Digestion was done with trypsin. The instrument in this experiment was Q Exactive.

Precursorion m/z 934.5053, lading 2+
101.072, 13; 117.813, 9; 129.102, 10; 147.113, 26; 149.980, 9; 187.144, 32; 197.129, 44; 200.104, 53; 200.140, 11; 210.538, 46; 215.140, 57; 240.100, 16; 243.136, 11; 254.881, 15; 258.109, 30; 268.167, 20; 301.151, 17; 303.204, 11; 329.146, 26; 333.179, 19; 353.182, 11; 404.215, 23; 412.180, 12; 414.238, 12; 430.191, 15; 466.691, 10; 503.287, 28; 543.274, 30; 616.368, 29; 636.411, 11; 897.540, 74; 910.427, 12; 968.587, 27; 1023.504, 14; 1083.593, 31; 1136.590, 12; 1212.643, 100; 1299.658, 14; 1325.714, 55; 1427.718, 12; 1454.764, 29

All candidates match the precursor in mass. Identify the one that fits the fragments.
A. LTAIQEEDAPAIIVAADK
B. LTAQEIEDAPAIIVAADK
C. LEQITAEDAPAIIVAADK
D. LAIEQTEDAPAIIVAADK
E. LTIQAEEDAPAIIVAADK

Answer B: LTAQEIEDAPAIIVAADK. Matched fragment ions of the b and y series: 10 for A, 14 for B, 10 for C, 9 for D and 10 for E.

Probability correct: 0.99
Identified fragments: 101.072 -> Q immonium | 129.102 -> y1-H2O | 147.113 -> y1 | 187.144 -> a2 | 197.129 -> b2-H2O | 200.104 -> internal AQ | 215.140 -> b2 | 240.100 -> internal QE-H2O | 243.136 -> internal EI | 258.109 -> internal QE | 268.167 -> b3-H2O | 301.151 -> internal TAQ | 329.146 -> internal AQE | 333.179 -> y3 | 404.215 -> y4 | 414.238 -> b4 | 430.191 -> internal TAQE | 503.287 -> y5 | 543.274 -> b5 | 616.368 -> y6 | 897.540 -> y9 | 968.587 -> y10 | 1083.593 -> y11 | 1212.643 -> y12 | 1325.714 -> y13 | 1454.764 -> y14